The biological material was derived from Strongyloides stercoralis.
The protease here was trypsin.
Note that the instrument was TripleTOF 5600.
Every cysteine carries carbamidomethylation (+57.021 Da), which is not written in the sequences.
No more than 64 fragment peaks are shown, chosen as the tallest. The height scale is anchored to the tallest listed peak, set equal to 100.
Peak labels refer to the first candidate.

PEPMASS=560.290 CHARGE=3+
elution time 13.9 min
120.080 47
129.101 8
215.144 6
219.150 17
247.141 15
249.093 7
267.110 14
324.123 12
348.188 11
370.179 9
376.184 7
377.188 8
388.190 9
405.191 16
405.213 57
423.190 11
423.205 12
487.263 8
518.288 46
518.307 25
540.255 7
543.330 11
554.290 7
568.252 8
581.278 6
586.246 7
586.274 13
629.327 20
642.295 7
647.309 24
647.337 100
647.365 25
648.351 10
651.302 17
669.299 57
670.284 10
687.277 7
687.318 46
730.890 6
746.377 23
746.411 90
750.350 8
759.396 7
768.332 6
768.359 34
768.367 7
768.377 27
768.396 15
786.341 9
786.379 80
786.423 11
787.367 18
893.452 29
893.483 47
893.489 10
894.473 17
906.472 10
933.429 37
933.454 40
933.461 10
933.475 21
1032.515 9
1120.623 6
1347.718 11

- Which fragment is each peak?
  348.188 (y3); 405.213 (y4); 518.288 (y5); 647.337 (y6); 746.411 (y7); 893.483 (y8); 267.110 (b2); 423.205 (b4); 687.318 (b6); 786.379 (b7); 933.454 (b8); 1032.515 (b9); 581.278 (b10^2+); 388.190 (y4-NH3); 629.327 (y6-H2O); 405.191 (b4-H2O); 568.252 (b5-H2O); 669.299 (b6-H2O); 768.367 (b7-H2O); 554.290 (p-H2O^3+); 120.080 (immonium F)

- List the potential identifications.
  EHGVYTVFVELGNSK (very high)

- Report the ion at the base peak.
  m/z 647.337 is y6: the last 6 residues (ELGNSK), charge 1+.

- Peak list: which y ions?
  y3, y4, y5, y6, y7 and y8.